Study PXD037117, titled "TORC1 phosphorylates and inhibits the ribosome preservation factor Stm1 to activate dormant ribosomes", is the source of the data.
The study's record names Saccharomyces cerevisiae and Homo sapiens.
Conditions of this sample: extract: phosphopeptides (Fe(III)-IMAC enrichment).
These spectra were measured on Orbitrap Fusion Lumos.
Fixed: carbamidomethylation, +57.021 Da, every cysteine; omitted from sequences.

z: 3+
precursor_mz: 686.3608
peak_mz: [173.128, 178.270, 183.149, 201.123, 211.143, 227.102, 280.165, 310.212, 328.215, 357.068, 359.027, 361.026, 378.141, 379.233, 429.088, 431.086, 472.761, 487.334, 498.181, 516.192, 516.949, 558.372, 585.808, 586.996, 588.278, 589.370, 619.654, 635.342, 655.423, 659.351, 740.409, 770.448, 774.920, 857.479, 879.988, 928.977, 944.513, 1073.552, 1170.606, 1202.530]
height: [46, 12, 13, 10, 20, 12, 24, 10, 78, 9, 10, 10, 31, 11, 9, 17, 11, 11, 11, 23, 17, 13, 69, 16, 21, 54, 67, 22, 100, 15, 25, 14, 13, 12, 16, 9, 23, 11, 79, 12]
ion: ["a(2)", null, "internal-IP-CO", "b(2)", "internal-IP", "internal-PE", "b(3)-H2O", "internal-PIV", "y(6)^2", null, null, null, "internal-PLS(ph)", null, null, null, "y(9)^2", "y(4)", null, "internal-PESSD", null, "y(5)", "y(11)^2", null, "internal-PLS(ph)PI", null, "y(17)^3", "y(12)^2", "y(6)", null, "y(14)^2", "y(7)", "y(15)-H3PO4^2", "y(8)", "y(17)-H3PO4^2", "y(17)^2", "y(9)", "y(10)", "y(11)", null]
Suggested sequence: SIPLS(ph)PIVPESSDPAALKR, very strong, 99%
Mods: phosphorylation on S5
Molecular formula: C88H150N23O31P
Monoisotopic mass: 2056.0606 Da
Observed mass: 2056.061 Da